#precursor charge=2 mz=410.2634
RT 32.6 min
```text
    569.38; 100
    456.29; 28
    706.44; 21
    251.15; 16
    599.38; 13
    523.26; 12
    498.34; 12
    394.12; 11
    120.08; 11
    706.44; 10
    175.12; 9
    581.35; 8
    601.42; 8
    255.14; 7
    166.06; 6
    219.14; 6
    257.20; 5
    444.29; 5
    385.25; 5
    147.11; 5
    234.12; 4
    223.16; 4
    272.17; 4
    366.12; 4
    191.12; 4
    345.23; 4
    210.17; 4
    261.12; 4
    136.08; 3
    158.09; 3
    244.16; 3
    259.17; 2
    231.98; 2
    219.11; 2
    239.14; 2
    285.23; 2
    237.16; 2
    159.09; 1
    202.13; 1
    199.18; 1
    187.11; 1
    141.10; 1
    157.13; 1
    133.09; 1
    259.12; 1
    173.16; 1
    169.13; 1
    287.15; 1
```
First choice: IHALIPR
Estimated confidence: 0.99
Other possibilities: none in contention
Modifications: none
Calculated mass: 818.5127 Da
Precursor mass error: -0.5 ppm
Matched intensity: 50%
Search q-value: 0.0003
Source protein: TFIIS N-terminal domain-containing protein (CHLRE_10g441000v5, A0A2K3DAI6)
Organism: Chlamydomonas reinhardtii
Order not fixed by the main ion series: none
What each peak is: y1-NH3 (158.09) | y1 (175.12) | a2 (223.16) | b2 (251.15) | y2-NH3 (255.14) | y2 (272.17) | y3 (385.25) | y4 (498.34) | y5 (569.38) | y6 (706.44)

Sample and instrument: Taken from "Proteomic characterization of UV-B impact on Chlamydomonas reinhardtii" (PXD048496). This one is from Chlamydomonas reinhardtii. Conditions of this sample: material: cells, membrane-enriched pellet; treatment: UV-B; time: 16 h; medium: High Salt Medium. Digestion was done with trypsin. Measured on Q Exactive HF.